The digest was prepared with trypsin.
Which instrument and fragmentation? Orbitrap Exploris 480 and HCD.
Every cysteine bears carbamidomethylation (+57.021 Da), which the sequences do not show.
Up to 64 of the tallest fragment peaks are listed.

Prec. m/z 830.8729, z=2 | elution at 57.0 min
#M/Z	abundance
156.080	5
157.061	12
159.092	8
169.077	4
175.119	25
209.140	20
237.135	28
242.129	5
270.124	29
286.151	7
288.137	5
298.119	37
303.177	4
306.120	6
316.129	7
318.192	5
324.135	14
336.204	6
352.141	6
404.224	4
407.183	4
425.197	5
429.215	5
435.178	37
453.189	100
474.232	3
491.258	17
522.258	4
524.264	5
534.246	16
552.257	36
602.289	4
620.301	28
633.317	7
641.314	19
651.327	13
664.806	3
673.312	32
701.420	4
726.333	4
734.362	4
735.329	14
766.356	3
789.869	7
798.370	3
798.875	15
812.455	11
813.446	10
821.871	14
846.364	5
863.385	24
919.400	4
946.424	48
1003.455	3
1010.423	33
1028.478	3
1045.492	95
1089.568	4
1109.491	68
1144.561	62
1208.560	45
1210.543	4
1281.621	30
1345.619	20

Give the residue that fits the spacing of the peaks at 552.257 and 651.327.
It works out to 99.070, which fits valine (V) (residue mass 99.068).

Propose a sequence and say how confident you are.
1. (+42.01)-SWHVVM(+15.99)QDESTQR 0.90

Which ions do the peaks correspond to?
175.119 y1 | 303.177 y2 | 404.224 y3 | 491.258 y4 | 620.301 y5 | 735.329 y6 | 863.385 y7 | 1010.423 y8 | 1109.491 y9 | 1208.560 y10 | 1345.619 y11 | 673.312 y11^2 | 766.356 y12^2 | 316.129 b2 | 453.189 b3 | 552.257 b4 | 651.327 b5 | 286.151 y2-NH3 | 474.232 y4-NH3 | 602.289 y5-H2O | 846.364 y7-NH3 | 946.424 y8-CH4SO | 1045.492 y9-CH4SO | 1144.561 y10-CH4SO | 1281.621 y11-CH4SO | 641.314 y11-CH4SO^2 | 664.806 y11-NH3^2 | 298.119 b2-H2O | 435.178 b3-H2O | 534.246 b4-H2O | 633.317 b5-H2O | 734.362 b6-CH4SO | 288.137 a2 | 425.197 a3 | 524.264 a4 | 798.875 precursor-CH4SO^2 | 821.871 precursor-H2O^2 | 209.140 int(HV-CO) | 237.135 int(HV) | 336.204 int(HVV) | 159.092 immonium W

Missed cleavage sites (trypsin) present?
Count: 0.

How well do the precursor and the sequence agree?
Taking 830.8728 as the calculated m/z, the error equals +0.1 ppm.